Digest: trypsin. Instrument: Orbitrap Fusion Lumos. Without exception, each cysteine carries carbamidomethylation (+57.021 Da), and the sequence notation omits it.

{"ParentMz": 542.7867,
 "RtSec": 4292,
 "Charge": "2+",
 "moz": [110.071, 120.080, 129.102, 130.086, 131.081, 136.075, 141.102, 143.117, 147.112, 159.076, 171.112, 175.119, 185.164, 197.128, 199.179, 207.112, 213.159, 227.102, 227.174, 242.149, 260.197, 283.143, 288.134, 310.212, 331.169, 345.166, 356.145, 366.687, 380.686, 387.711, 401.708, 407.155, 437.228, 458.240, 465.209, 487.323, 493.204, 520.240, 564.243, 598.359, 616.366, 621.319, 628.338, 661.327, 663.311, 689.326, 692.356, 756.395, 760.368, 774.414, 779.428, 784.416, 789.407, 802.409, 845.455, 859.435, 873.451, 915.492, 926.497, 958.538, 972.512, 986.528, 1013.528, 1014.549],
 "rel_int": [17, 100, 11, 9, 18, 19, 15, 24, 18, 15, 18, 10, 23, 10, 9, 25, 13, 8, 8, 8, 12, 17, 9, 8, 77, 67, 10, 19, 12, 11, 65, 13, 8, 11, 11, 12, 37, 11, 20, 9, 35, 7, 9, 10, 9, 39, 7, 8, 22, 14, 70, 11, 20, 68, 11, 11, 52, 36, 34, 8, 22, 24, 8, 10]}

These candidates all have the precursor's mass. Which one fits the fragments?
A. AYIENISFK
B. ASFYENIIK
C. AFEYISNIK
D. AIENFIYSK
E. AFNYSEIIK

B, namely ASFYENIIK. The matched b and y ions number 2 for A, 8 for B, 3 for C, 2 for D and 3 for E.

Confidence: 99%
Marked peaks:
120.080 Imm-F
129.102 y1-H2O
130.086 y1-NH3
131.081 a2
136.075 Imm-Y
147.112 y1
159.076 b2
260.197 y2
288.134 b3-H2O
407.155 YEN internal
487.323 y4
520.240 YENI internal
598.359 y5-H2O
616.366 y5
779.428 y6
926.497 y7
1013.528 y8